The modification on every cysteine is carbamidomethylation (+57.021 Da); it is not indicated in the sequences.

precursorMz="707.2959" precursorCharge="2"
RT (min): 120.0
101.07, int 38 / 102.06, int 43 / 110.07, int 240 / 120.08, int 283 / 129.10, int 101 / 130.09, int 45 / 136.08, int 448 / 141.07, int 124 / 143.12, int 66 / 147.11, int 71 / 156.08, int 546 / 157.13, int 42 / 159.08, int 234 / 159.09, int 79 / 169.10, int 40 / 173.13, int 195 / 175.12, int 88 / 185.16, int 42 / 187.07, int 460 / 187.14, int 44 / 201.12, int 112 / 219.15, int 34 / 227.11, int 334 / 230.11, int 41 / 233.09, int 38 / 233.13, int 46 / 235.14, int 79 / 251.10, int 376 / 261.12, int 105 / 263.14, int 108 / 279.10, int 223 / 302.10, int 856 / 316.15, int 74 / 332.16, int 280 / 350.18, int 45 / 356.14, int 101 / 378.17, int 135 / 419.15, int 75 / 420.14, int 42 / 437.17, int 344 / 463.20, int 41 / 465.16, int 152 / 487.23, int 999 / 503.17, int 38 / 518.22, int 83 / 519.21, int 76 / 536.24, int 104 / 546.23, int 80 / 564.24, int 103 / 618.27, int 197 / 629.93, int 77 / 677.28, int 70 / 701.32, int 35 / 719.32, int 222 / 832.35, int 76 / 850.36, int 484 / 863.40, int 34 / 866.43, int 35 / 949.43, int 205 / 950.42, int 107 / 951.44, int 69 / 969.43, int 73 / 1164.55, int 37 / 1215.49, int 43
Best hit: GEDYVMTMPYAH (prob. 99%)
Elemental formula: C62H88N14O20S2
From protein: Oxysterol-binding protein-related protein 8 (OSBPL8, Q9BZF1)
Protein's organism: Homo sapiens
Measured neutral mass: 1412.577 Da
Order taken from the database: G1-E2, P9-Y10
Assignments:
immonium E	102.06
immonium H	110.07
immonium Y	136.08
y1	156.08
a2	159.08
b2	187.07
y2	227.11
internal MT	233.09
internal PY-CO	233.13
internal YV-CO	235.14
internal DY-CO	251.10
internal PY	261.12
internal YV	263.14
internal DY	279.10
b3	302.10
internal VMT	332.16
internal DYV	378.17
a4	437.17
internal VMTM	463.20
b4	465.16
y4	487.23
y5	618.27
y6	719.32
y7-H2O	832.35
y7	850.36
y8	949.43

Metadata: organism=Homo sapiens. Recorded for this sample: material: formalin-fixed paraffin-embedded tumor tissue; clinical group: diffuse large B-cell lymphoma; mixed: patient tumor and super-SILAC cell line standard; extract: tryptic peptides, strong anion exchange fractionation. Fragmentation was carried out by HCD.